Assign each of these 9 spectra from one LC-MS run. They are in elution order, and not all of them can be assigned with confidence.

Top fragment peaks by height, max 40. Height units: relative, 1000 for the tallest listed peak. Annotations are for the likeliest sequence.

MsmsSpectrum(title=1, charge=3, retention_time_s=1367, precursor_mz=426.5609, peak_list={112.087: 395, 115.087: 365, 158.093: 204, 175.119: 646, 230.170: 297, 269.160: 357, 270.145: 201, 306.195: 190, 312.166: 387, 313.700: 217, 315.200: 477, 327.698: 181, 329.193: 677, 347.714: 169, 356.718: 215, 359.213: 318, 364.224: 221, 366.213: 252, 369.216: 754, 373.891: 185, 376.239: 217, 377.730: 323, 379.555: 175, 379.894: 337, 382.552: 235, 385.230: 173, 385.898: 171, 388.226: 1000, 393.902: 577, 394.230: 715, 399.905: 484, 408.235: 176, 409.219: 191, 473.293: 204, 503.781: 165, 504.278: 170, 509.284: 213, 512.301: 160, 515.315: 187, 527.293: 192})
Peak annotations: 175.119 is y1, 329.193 is y3, 359.213 is b1, 515.315 is b2, 158.093 is y1-NH3, 312.166 is y3-NH3, 408.235 is y4-H2O, 409.219 is y4-NH3, 509.284 is y5-H3PO4, 327.698 is b3-NH3++, 377.730 is b4-H3PO4++, 393.902 is precursor-H3PO4+++, 112.087 is imm R-NH3, 230.170 is tag ion
Hits:
* [TMT6plex]-ERRT[Phospho]PPGR (confidence 99%)
Mods: a TMT 6/10/11-plex tag on the N-terminus and phosphorylation on T4
Theoretical neutral mass: 1276.6604 Da
Intensity explained: 37%
Cleavages seen: 4 of 7
From protein: Peptidyl-prolyl cis-trans isomerase G (PPIG, Q13427)
Order not shown by the fragments: R3-P5, P6-G7

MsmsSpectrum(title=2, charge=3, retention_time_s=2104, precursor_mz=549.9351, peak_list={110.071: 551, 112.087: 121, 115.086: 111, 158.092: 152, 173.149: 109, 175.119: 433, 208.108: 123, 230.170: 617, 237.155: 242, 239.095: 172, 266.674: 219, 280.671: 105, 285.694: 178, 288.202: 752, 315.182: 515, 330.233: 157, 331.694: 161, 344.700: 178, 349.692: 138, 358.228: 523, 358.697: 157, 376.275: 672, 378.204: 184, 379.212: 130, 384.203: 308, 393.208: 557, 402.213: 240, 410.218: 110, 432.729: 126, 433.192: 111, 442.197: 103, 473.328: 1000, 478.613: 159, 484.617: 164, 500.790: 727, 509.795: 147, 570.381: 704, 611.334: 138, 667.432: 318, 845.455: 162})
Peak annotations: 376.275 is y1, 473.328 is y2, 570.381 is y3, 285.694 is y3++, 667.432 is y4, 237.155 is b2++, 280.671 is b3++, 315.182 is b4-H3PO4++, 358.697 is b5-H3PO4++, 442.197 is b6-H3PO4++, 112.087 is imm R-NH3, 230.170 is tag ion
Hits:
* [TMT6plex]-SRSS[Phospho]SS[Phospho]PPPK[TMT6plex] (confidence 85%)
* [TMT6plex]-SRSSS[Phospho]S[Phospho]PPPK[TMT6plex] (confidence 10%)
Mods: a TMT 6/10/11-plex tag on the N-terminus, phosphorylation on S4, phosphorylation on S6 and a TMT 6/10/11-plex tag on K10
Theoretical neutral mass: 1646.7836 Da
Intensity explained: 40%
Cleavages seen: 6 of 9
From protein: Serine/arginine repetitive matrix protein 2 (SRRM2, Q9UQ35)
Order not shown by the fragments: S1-R2, S4-S6

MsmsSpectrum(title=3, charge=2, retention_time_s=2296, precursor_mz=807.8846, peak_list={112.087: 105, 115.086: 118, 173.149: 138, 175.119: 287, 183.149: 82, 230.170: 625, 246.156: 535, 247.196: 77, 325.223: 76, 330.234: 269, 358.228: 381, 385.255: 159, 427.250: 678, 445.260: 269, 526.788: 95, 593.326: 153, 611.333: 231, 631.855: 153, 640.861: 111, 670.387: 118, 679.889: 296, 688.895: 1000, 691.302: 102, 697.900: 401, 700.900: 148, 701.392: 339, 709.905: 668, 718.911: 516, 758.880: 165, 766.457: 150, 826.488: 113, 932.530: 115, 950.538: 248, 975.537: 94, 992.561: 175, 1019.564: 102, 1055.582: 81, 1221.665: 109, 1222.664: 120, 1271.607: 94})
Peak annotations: 175.119 is y1, 385.255 is y3, 826.488 is y7, 358.228 is b1, 992.561 is y9-H3PO4, 427.250 is b2-H3PO4, 691.302 is b4-H3PO4, 330.234 is a1, 758.880 is precursor-H3PO4++, 112.087 is imm R-NH3, 230.170 is tag ion
Hits:
* [TMT6plex]-QS[Phospho]PS[Phospho]PSTRPIR (confidence 40%)
* [TMT6plex]-QS[Phospho]PSPS[Phospho]TRPIR (confidence 20%)
* [TMT6plex]-QSPS[Phospho]PS[Phospho]TRPIR (confidence 15%)
* [TMT6plex]-QS[Phospho]PSPST[Phospho]RPIR (confidence 10%)
From protein: Serine/arginine repetitive matrix protein 1 (SRRM1, Q8IYB3)

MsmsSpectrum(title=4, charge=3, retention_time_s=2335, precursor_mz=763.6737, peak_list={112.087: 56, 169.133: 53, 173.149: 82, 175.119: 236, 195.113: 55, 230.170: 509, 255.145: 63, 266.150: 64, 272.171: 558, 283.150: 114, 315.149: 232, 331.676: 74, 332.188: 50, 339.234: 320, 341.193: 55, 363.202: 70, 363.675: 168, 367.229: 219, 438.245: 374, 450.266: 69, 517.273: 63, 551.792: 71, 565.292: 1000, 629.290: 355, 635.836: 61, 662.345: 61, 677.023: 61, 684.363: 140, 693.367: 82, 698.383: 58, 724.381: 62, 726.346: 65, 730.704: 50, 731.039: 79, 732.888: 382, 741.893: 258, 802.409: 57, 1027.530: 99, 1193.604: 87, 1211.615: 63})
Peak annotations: 175.119 is y1, 272.171 is y2, 367.229 is b1, 629.290 is b3, 315.149 is b3++, 726.346 is b4, 363.675 is b4++, 255.145 is y2-NH3, 341.193 is y3-H3PO4, 438.245 is y4-H3PO4, 450.266 is b2-CH4SO, 565.292 is b3-CH4SO, 662.345 is b4-CH4SO, 339.234 is a1, 195.113 is internal PP, 266.150 is internal PPA, 363.202 is internal PPPA, 112.087 is imm R-NH3, 230.170 is tag ion
Hits:
* [TMT6plex]-HM[Oxidation]DPPPAPVQDRS[Phospho]PS[Phospho]PR (confidence 90%)
Mods: a TMT 6/10/11-plex tag on the N-terminus, oxidation on M2, phosphorylation on S13 and phosphorylation on S15
Theoretical neutral mass: 2288.0013 Da
Intensity explained: 69%
Cleavages seen: 5 of 16
From protein: Microtubule-associated protein 1B (MAP1B, P46821)
Order not shown by the fragments: M2-D3, P5-S15

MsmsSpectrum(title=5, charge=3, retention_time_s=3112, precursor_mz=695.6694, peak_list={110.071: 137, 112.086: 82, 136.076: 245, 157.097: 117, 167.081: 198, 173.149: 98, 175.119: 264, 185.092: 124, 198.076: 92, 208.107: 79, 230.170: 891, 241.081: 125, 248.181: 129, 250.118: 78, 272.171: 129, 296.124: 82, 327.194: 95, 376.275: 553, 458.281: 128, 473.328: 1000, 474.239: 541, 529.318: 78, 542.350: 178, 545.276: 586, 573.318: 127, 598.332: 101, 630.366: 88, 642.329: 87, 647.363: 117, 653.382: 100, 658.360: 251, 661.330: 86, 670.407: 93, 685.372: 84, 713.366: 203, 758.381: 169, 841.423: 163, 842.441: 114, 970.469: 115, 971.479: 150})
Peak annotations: 376.275 is y1, 473.328 is y2, 474.239 is b2, 545.276 is b3, 642.329 is b4, 713.366 is b5, 841.423 is b6, 970.469 is b7, 542.350 is y3-H3PO4, 670.407 is y4-H3PO4, 685.372 is a5, 157.097 is internal PS-CO, 167.081 is internal PS-H2O, 185.092 is internal PS, 136.076 is imm Y, 230.170 is tag ion
Hits:
* [TMT6plex]-EDAPAQEPSYQS[Phospho]PK[TMT6plex] (confidence 98%)
Mods: a TMT 6/10/11-plex tag on the N-terminus, phosphorylation on S12 and a TMT 6/10/11-plex tag on K14
Theoretical neutral mass: 2083.9869 Da
Intensity explained: 64%
Cleavages seen: 8 of 13
From protein: Zinc finger protein GLI1 (GLI1, P08151)
Order not shown by the fragments: E1-D2, P8-S12

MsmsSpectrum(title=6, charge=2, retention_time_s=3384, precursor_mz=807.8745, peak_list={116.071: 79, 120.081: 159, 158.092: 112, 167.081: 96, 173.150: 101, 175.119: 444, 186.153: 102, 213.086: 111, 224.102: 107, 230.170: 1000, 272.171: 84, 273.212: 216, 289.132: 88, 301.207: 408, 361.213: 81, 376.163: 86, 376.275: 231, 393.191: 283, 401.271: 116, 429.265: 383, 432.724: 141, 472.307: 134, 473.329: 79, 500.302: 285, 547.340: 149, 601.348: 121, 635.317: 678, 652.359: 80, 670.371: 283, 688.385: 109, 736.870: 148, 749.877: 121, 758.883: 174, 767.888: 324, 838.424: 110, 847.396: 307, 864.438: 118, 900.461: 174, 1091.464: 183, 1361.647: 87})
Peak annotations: 175.119 is y1, 393.191 is y3, 635.317 is y5, 847.396 is y7, 301.207 is b1, 429.265 is b2, 500.302 is b3, 601.348 is b4, 158.092 is y1-NH3, 289.132 is y2-NH3, 376.163 is y3-NH3, 670.371 is b5-H3PO4, 273.212 is a1, 401.271 is a2, 472.307 is a3, 758.883 is precursor-H3PO4++, 213.086 is internal PD, 230.170 is tag ion
Hits:
* [TMT6plex]-AQATS[Phospho]PDLESMR (confidence 99%)
Mods: a TMT 6/10/11-plex tag on the N-terminus and phosphorylation on S5
Theoretical neutral mass: 1613.7323 Da
Intensity explained: 65%
Cleavages seen: 8 of 11
From protein: [F-actin]-monooxygenase MICAL2 (MICAL2, O94851)
Order not shown by the fragments: P6-D7, L8-E9, S10-M11

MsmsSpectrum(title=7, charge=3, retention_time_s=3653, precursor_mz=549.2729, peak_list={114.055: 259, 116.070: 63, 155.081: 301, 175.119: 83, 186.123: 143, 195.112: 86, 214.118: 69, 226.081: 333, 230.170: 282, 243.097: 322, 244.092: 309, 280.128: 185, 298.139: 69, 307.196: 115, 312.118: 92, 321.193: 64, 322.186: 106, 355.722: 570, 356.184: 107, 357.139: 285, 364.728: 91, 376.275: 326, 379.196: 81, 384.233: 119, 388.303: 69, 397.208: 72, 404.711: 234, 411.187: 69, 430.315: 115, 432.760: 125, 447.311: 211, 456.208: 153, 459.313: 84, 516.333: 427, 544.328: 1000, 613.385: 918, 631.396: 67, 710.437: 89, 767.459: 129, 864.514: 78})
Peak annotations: 376.275 is y1, 447.311 is y2, 356.184 is y4++, 404.711 is y5++, 114.055 is b1, 243.097 is b2, 357.139 is b3, 456.208 is b4, 516.333 is y3-H3PO4, 613.385 is y4-H3PO4, 307.196 is y4-H3PO4++, 710.437 is y5-H3PO4, 355.722 is y5-H3PO4++, 767.459 is y6-H3PO4, 384.233 is y6-H3PO4++, 864.514 is y7-H3PO4, 432.760 is y7-H3PO4++, 155.081 is internal PG, 186.123 is internal NV-CO, 195.112 is internal PP, 214.118 is internal NV, 226.081 is internal EN-H2O, 244.092 is internal EN, 230.170 is tag ion
Hits:
* [Acetyl]-AENVVEPGPPS[Phospho]AK[TMT6plex] (confidence 99%)
Mods: acetylation on the N-terminus, phosphorylation on S11 and a TMT 6/10/11-plex tag on K13
Theoretical neutral mass: 1644.7963 Da
Intensity explained: 72%
Cleavages seen: 8 of 12
From protein: Histone acetyltransferase p300 (EP300, Q09472)
Order not shown by the fragments: V5-G8, P10-S11

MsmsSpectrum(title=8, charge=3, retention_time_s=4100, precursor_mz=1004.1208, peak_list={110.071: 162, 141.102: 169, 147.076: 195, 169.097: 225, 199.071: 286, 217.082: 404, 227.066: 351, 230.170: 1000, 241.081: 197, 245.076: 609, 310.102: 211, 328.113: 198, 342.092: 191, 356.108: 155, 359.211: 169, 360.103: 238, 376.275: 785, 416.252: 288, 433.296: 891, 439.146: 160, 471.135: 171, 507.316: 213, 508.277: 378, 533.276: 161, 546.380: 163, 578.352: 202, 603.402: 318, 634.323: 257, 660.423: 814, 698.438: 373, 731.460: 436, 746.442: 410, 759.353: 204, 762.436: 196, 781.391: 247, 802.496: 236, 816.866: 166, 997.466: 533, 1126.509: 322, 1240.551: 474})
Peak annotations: 376.275 is y1, 433.296 is y2, 546.380 is y3, 603.402 is y4, 660.423 is y5, 731.460 is y6, 802.496 is y7, 359.211 is b1, 533.276 is b3, 634.323 is b4, 781.391 is b5, 997.466 is b7, 1126.509 is b8, 1240.551 is b9, 199.071 is internal TD-H2O, 217.082 is internal TD, 227.066 is internal DE-H2O, 245.076 is internal DE, 230.170 is tag ion
Hits:
* [TMT6plex]-ESSTFTDENPSETEES[Phospho]EAAGGIGK[TMT6plex] (confidence 65%)
* [TMT6plex]-ESSTFTDENPSET[Phospho]EESEAAGGIGK[TMT6plex] (confidence 15%)
* [TMT6plex]-ESSTFTDENPS[Phospho]ETEESEAAGGIGK[TMT6plex] (confidence 15%)
From protein: Isoform 3 of Ligand-dependent corepressor (LCOR, Q96JN0-3)

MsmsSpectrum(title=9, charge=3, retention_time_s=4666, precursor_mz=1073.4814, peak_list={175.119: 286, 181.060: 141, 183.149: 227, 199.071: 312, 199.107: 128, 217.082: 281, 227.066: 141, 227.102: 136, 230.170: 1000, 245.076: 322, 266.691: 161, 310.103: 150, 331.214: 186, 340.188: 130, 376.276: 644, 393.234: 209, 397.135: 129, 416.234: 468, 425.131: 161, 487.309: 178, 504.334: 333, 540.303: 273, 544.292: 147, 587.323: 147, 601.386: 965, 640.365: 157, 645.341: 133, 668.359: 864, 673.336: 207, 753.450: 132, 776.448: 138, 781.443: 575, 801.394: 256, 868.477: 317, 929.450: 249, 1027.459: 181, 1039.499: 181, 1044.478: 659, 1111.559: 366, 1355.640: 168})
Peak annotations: 175.119 is y1, 266.691 is y2++, 331.214 is y3++, 776.448 is y4, 416.234 is b2, 544.292 is b3, 673.336 is b4, 801.394 is b5, 929.450 is b6, 1044.478 is b7, 1027.459 is b7-NH3, 645.341 is a4, 340.188 is internal PLE, 230.170 is tag ion
Hits:
* [TMT6plex]-ADQEQQDPLEYLQS[Phospho]DEEDDEK[TMT6plex]R (confidence 75%)
* [TMT6plex]-ADQEQQDPLEY[Phospho]LQSDEEDDEK[TMT6plex]R (confidence 15%)
From protein: Zinc finger protein 367 (ZNF367, Q7RTV3)

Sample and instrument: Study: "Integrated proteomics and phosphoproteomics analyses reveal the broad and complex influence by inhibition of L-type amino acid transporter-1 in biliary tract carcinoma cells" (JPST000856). Species sampled: Homo sapiens. The sample: strain: KKU-055; material: biliary tract cancer cells; extract: IMAC phosphopeptide enrichment. The protein sample was treated with trypsin for digestion. Note that the instrument was Q Exactive.